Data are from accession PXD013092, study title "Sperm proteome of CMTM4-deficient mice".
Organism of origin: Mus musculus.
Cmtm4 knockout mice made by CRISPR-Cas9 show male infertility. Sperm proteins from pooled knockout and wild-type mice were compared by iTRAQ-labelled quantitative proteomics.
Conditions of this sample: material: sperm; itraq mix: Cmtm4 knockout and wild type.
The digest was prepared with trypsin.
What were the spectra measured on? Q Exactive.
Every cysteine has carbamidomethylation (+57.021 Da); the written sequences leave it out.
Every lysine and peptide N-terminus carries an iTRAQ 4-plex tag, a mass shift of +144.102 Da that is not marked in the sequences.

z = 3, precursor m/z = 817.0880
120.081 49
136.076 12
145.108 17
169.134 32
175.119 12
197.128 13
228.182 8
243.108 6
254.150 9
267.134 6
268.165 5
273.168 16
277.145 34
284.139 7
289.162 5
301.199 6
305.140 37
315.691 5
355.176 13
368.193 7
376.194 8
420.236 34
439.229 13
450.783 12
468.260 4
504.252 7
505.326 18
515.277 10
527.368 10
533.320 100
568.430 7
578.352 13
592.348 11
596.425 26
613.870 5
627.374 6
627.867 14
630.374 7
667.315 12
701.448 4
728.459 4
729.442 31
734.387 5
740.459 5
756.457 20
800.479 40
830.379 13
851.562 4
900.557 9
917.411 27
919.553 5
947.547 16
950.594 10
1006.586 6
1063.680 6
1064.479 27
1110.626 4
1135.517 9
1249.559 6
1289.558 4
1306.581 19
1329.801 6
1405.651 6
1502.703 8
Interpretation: QFLPVAFPVGNAFSYYQSNR
Assignment confidence: 0.99
Other candidates: none close
Formula: C113[13C]3H165N28[15N]O30; Theoretical neutral mass: 2448.2348 Da; Precursor error: +3.0 ppm; Matched intensity: 66%; Bonds covered: 19 of 19; Observed mass: 2448.242 Da; Order not fixed by the main ion series: none
Explained peaks: 120.08 imm F | 136.08 imm Y | 145.11 intact tag | 169.13 internal-PV-CO | 175.12 y1 | 197.13 internal-PV | 243.11 internal-GNA | 254.15 internal-PVG | 268.17 internal-PVA | 273.17 b1 | 289.16 y2 | 368.19 internal-PVGN | 376.19 y3 | 420.24 b2 | 439.23 internal-PVGNA | 504.25 y4 | 505.33 a3 | 533.32 b3 | 630.37 b4 | 667.32 y5 | 701.45 a5 | 729.44 b5 | 800.48 b6 | 830.38 y6 | 917.41 y7 | 919.55 a7 | 947.55 b7 | 1064.48 y8 | 1135.52 y9 | 1249.56 y10 | 1289.56 y11-NH3 | 1306.58 y11 | 1405.65 y12 | 1502.70 y13